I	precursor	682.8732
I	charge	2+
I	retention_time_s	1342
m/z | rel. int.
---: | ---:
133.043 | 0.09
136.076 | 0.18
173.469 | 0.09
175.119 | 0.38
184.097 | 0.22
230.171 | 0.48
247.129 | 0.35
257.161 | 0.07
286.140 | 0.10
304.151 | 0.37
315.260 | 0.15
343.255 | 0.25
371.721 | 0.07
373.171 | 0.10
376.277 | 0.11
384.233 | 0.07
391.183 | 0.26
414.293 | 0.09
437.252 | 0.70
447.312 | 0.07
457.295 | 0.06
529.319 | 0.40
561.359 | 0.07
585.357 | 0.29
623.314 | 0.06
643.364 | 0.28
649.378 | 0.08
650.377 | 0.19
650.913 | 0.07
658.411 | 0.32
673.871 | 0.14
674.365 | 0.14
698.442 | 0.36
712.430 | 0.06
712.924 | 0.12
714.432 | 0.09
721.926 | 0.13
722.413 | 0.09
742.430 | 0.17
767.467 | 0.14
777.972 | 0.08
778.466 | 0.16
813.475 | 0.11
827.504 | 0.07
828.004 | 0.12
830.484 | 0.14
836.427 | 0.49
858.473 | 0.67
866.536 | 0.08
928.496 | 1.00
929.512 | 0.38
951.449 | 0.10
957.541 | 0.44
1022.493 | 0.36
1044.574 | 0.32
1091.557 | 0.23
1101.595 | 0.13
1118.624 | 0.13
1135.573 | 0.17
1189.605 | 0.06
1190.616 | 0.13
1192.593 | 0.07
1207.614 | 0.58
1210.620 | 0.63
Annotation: y1 +R at 175.119; y3 +YV at 437.252; y5 +AD at 623.314; y7 +NV at 836.427; y8 +D at 951.449; y9 +A at 1022.493; b1 +[+229.1629]-L at 343.255; b2 +A at 414.293; b3 +D at 529.319; b4 +N at 643.364; b5 +V at 742.430; b6 +A at 813.475; b7 +D at 928.496; b8 +Y at 1091.557; b9 +V at 1190.616; y2-NH3 at 257.161; a1 at 315.260; a5 at 714.432; prec-H2O^2 at 673.871; prec-NH3^2 at 674.365; VAD internal at 286.140; imm. Y at 136.076; intact tag at 230.171
Likeliest peptide: [+229.1629]-LADNVADYVR - 99%
PTMs: a TMT 6/10/11-plex tag on the N-terminus | Theoretical neutral mass: 1363.7299 Da | Matched intensity: 43% | Bond coverage: 9 of 9 | Organism: Chlamydomonas reinhardtii | Precursor neutral mass: 1363.732 Da | Residues whose order the peaks leave open: none

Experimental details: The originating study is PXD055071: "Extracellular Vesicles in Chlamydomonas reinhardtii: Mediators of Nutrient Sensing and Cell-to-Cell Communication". This sample is of Chlamydomonas reinhardtii origin. Conditions of this sample: material: extracellular vesicles from culture medium. Peptides were produced with trypsin as the protease. Acquisition details: instrument Orbitrap Fusion, fragmentation HCD.